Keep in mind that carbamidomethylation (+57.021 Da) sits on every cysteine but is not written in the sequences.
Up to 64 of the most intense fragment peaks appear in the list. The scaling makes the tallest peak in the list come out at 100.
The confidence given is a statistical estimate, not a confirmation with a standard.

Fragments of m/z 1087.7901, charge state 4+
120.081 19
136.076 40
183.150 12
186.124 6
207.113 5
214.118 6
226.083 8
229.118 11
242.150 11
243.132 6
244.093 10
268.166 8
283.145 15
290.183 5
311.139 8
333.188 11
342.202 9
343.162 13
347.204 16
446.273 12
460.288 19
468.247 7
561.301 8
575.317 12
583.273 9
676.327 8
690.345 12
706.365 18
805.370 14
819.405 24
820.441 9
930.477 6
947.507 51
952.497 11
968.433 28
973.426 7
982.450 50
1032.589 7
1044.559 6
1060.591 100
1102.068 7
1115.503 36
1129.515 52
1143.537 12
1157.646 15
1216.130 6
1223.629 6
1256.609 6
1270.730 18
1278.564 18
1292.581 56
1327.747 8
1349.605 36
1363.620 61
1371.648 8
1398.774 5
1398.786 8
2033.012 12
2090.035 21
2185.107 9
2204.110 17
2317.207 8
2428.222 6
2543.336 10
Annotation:
333.188	y(3)
446.273	y(4)
561.301	y(5)
676.327	y(6)
805.370	y(7)
968.433	y(8)
1115.503	y(9)
1278.564	y(10)
1349.605	y(11)
242.150	b(2)
706.365	b(7)
947.507	b(9)
1060.591	b(10)
1157.646	b(11)
1270.730	b(12)
1327.747	b(13)
1398.786	b(14)
952.497	b(18)^2
2033.012	b(19)
2090.035	b(20)
1102.068	b(21)^2
930.477	b(9)-17
2185.107	b(21)-18
186.124	internal-NV-28
214.118	internal-NV
229.118	internal-ID
243.132	internal-VE(me)
268.166	internal-PIG
283.145	internal-YF-28
311.139	internal-YF
342.202	internal-IID
468.247	internal-PIGAE
583.273	internal-PIGAED
120.081	imm F
136.076	imm Y
Leading candidate: LQANAHAIQLPIGAEDNFEGIIDLVE(me)NVAYFYEDDLGTR (confidence 0.50); else LQANAHAIQLPIGAEDNFEGIID(me)LVENVAYFYEDDLGTR (confidence 0.20); else LQANAHAIQLPIGAEDNFEGIIDLVENVAYFYEDDLGTR(me) (confidence 0.05)
Same sequence; the site is what is uncertain.

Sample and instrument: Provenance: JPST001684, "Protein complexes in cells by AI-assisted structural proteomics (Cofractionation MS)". The sample was sourced from Bacillus subtilis subsp. subtilis str. 168. Experimental condition: strain: 168. The protease used was trypsin. The instrument in this experiment was Q Exactive.